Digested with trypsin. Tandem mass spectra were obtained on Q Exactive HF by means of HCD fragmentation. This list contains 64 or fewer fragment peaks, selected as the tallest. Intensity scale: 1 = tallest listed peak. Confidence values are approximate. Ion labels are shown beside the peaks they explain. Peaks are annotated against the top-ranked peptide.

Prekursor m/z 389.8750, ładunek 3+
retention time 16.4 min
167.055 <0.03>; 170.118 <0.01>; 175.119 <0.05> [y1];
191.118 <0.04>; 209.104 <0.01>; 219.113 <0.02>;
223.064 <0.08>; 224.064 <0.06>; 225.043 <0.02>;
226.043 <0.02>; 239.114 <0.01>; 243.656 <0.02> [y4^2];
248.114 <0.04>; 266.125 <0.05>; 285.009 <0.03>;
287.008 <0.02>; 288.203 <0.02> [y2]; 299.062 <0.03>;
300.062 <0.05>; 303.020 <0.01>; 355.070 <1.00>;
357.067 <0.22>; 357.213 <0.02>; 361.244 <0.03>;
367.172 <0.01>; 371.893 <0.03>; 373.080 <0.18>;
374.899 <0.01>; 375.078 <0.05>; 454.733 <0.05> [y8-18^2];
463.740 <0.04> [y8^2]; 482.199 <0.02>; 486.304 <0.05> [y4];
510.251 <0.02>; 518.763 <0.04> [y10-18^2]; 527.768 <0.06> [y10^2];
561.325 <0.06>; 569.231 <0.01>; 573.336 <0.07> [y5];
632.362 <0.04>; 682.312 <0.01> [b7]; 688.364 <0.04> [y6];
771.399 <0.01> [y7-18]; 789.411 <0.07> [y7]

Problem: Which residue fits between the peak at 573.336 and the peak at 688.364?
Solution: The spacing of 115.028 matches aspartate (D), whose residue mass is 115.027.

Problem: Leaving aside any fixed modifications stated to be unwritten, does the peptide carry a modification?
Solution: No reportable modification.

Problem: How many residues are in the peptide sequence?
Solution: Number of residues: 11.

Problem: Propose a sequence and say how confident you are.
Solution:
- IGAHTDSPTLR [0.99]

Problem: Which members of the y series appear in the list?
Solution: y1, y2, y4, y5, y6, y7, y8 and y10.

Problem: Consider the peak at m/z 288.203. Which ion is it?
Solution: mz=288.203; ion=y2; description=the last 2 residues (LR), charge 1+